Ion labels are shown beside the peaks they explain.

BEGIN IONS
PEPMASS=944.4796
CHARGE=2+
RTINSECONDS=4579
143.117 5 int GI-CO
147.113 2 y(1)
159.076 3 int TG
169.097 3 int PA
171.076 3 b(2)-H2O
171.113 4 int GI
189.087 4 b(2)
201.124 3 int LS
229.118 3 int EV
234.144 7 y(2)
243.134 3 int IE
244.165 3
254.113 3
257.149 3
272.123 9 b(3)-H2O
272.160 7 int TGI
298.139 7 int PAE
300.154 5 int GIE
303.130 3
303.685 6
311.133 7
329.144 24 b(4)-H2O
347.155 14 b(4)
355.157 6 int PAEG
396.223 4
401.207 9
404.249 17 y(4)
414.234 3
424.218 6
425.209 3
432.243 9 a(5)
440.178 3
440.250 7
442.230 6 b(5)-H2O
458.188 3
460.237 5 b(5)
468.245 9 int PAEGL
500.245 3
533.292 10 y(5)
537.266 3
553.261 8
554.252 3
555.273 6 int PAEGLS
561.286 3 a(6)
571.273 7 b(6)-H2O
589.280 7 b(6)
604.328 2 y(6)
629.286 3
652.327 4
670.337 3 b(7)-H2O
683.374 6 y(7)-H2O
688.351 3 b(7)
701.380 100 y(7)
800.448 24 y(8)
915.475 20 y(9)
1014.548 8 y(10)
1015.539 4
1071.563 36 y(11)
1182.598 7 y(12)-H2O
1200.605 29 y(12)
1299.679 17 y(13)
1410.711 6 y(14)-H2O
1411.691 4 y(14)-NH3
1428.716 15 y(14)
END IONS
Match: STTGIEVEGVDVPAEGLSK (confident)
Mods: none; Theoretical neutral mass: 1886.9473 Da; Explained intensity: 84%; Cleavages seen: 15 of 18; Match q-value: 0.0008; Protein: Phenylalanine--tRNA ligase beta subunit (pheT, Q8CWX2); Residues: 26-44; Organism: Streptococcus mutans; Precursor neutral mass: 1886.945 Da; Order not fixed by the main ion series: S1-T2, T3-G4, G16-L17

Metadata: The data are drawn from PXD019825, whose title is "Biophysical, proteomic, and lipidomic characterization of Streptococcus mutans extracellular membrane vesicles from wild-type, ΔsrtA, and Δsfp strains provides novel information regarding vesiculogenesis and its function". The sample analysed here came from Streptococcus mutans serotype C. Experimental condition: material: cytoplasmic membrane; medium: Terleckyj defined medium; genotype: wild type. Protein cleavage by trypsin. MS instrument: Q Exactive HF.